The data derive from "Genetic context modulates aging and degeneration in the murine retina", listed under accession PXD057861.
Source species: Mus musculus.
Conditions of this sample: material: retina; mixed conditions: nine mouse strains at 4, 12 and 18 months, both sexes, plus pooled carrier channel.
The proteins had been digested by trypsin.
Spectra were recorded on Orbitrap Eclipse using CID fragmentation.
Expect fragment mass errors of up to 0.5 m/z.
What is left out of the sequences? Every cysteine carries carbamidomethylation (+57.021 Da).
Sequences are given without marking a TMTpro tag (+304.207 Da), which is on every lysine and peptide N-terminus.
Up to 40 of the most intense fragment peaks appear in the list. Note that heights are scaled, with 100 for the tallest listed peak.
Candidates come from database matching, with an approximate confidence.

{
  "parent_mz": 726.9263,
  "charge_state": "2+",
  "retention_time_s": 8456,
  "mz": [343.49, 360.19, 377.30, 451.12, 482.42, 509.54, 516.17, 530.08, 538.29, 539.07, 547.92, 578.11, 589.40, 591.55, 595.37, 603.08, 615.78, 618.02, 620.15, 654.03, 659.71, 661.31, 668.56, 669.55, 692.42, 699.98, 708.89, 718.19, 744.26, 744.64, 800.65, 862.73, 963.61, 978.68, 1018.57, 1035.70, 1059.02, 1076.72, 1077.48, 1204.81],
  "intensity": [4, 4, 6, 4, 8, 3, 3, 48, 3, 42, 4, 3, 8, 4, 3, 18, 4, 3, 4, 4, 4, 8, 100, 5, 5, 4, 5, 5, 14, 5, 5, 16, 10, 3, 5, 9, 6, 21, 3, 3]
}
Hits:
* LPAYLTIQMV (prob. 99%)
Mods: only the fixed ones
Monoisotopic mass: 1451.8383 Da
Precursor error: -0.1 ppm
Intensity explained: 20%
Cleavages seen: 5 of 9
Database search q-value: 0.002
From protein: Ubiquitin carboxyl-terminal hydrolase 14 (Usp14, Q9JMA1)
Location: 320-329
Observed mass: 1451.838 Da
Fragment ions: {"y3-NH3": 360.19, "y3": 377.30, "y5": 591.55, "prec-H2O(2+)": 718.19, "b5": 862.73, "b6": 963.61, "y9-NH3": 1018.57, "y9": 1035.70, "b7": 1076.72, "b8": 1204.81}